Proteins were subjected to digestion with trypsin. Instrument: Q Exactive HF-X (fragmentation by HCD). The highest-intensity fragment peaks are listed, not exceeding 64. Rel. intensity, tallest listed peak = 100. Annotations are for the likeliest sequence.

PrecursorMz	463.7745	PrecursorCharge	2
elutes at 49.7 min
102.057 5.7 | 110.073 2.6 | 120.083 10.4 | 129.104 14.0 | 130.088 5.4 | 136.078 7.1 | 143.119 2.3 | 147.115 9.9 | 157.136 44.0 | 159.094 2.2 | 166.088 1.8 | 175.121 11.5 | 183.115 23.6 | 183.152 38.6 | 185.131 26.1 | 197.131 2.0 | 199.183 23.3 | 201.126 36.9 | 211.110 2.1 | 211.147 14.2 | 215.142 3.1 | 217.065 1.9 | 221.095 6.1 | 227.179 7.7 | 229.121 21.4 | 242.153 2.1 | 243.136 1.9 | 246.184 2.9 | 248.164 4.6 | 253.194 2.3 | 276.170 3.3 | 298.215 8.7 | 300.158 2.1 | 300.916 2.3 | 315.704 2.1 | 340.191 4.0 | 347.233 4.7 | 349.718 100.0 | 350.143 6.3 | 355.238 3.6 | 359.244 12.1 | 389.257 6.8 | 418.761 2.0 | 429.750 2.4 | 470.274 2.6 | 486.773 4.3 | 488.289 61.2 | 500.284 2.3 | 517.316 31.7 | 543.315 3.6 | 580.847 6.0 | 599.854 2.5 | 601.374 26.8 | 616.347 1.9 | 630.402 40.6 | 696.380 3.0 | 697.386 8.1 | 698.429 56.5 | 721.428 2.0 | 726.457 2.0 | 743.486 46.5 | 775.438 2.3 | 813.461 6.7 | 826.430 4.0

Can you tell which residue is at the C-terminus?
R, arginine.

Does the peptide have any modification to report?
No modifications to list.

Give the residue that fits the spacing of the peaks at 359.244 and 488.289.
gap=129.045; residue=glutamate (E); residue mass=129.043

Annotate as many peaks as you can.
- y1, 175.121
- y3, 359.244
- y4, 488.289
- y5, 601.374
- y6, 698.429
- y6++, 349.718
- y7, 813.461
- b2, 229.121
- y4-H2O, 470.274
- b2-H2O, 211.110
- a2, 201.126
- int. PI-CO, 183.152
- int. PI, 211.147
- int. IE-CO, 215.142
- int. IE, 243.136
- int. PIE, 340.191
- imm E, 102.057

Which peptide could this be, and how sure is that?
{"LDPIEALR": "very high"}
Likely interfering peptide: AIIIQLTR (2+, m/z 464.31): b2 185.131, y2 276.170, b3 298.215, y3 389.257, y4 517.316, y5 630.402, y6 743.486